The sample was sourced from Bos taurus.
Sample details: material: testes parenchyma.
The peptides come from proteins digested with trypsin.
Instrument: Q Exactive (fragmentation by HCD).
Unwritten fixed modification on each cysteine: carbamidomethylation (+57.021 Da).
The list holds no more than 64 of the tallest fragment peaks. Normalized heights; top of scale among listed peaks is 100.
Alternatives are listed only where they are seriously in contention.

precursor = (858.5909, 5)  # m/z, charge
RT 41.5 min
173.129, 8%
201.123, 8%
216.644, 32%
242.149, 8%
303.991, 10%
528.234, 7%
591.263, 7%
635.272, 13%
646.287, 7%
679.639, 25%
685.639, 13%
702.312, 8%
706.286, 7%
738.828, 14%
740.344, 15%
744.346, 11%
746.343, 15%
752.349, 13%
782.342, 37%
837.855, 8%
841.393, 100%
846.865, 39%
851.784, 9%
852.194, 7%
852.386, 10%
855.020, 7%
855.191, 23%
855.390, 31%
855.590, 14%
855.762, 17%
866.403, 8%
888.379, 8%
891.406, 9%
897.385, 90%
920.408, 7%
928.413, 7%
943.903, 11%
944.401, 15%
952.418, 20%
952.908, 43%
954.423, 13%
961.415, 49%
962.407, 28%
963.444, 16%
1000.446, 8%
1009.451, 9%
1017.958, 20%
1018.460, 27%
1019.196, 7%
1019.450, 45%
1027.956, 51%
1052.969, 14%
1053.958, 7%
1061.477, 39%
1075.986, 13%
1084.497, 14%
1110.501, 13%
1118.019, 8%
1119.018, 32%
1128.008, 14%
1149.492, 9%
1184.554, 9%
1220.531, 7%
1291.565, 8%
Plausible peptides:
#1 QSTEKPEEAPQREPSCAEISLQTESGQAAEEGKDEGEEK - 90%
Modified residues: only the fixed ones; Monoisotopic mass: 4287.9197 Da; Mass error: -0.4 ppm; Share of listed intensity explained: 68%; Taxon: Bos taurus; Precursor neutral mass: 4287.918 Da
Ions assigned:
ion	m/z
int. IS-CO	173.129
int. IS	201.123
int. LQ	242.149
y5	591.263
y12^2+	646.287
b18^3+	685.639
y6	706.286
y14^2+	738.828
b20^3+	752.349
y15^2+	782.342
y16-H2O^2+	837.855
y16^2+	846.865
precursor-NH3^5+	855.191
precursor-NH3^5+ 13C	855.390
precursor-NH3^5+ 13C2	855.590
b23^3+	866.403
y17-H2O^2+	888.379
y8	891.406
y17^2+	897.385
y18-H2O^2+	952.418
y18-NH3^2+	952.908
b17-H2O^2+	954.423
y18^2+	961.415
b17^2+	963.444
b9	1000.446
y19-NH3^2+	1009.451
y19^2+	1017.958
y19^2+ 13C	1018.460
b18-NH3^2+	1019.450
b18^2+	1027.956
y20-NH3^2+	1052.969
y20^2+	1061.477
b19-NH3^2+	1075.986
b19^2+	1084.497
y21^2+	1118.019
b20-H2O^2+	1119.018
b20^2+	1128.008
y10	1149.492
b21^2+	1184.554
y11	1220.531
y12	1291.565